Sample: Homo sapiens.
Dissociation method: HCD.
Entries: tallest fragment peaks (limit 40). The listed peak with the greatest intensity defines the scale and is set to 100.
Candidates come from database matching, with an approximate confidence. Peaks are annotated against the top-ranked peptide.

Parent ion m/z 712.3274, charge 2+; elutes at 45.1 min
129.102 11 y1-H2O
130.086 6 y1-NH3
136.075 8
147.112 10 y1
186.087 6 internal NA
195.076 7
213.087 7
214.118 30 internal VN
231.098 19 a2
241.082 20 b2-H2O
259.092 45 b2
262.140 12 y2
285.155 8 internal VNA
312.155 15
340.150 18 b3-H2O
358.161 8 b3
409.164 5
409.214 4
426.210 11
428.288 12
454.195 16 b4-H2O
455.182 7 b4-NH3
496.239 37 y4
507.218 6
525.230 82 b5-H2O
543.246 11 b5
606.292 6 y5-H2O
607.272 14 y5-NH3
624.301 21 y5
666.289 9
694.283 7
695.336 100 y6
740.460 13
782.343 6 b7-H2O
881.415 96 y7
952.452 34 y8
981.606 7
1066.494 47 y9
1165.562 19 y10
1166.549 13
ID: EEVNAWAQSFDK
Certainty: 99%
PTMs: none | Calculated mass: 1422.6416 Da | Precursor error: -0.9 ppm | Intensity explained: 85% | Precursor neutral mass: 1422.640 Da